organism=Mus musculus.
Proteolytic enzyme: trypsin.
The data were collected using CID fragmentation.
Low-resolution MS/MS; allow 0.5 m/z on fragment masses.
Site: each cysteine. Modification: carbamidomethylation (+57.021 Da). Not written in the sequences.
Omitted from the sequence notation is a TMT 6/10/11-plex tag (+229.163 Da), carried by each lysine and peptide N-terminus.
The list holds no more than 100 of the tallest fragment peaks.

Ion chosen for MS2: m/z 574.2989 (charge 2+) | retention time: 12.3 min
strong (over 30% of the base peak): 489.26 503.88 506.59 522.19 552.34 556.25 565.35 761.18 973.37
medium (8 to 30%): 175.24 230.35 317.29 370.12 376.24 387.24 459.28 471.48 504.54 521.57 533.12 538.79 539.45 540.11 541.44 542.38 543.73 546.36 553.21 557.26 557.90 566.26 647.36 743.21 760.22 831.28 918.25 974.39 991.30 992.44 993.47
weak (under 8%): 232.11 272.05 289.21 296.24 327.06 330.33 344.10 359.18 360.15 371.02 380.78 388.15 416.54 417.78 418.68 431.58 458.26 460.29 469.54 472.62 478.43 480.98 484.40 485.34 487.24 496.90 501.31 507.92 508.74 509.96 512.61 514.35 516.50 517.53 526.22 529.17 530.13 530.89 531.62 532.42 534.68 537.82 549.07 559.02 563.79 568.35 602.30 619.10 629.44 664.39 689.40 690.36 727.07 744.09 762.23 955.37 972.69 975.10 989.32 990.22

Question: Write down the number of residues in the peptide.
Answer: The peptide is 9 residues long.

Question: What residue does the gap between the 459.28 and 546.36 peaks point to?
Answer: Spacing 87.08 -> serine (S), residue mass 87.03.

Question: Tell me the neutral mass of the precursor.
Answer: Mass (neutral) 1146.583 Da, computed as (m/z − 1.00728) × 2.

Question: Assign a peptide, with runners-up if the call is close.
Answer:
  SAASTNPDR [secure, 99%]

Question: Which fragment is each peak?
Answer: 175.24 -> y1 | 387.24 -> y3 | 602.30 -> y5 | 760.22 -> y7 | 831.28 -> y8 | 317.29 -> b1 | 459.28 -> b3 | 546.36 -> b4 | 647.36 -> b5 | 761.18 -> b6 | 973.37 -> b8 | 272.05 -> y2-18 | 955.37 -> b8-18 | 289.21 -> a1 | 370.12 -> b2-18 or y3-17 | 743.21 -> b6-18 or y7-17 | 565.35 -> precursor-18^2+ | 460.29 -> b3 iso1 | 762.23 -> b6 iso1 | 974.39 -> b8 iso1

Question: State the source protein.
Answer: Nucleolar GTP-binding protein 2 (Gnl2, Q99LH1), residues 15 to 23.

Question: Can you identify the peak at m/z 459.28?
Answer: At m/z 459.28: b3, corresponding to the first 3 residues (SAA), charge 1+.

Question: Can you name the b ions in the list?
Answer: b1, b3, b4, b5, b6 and b8.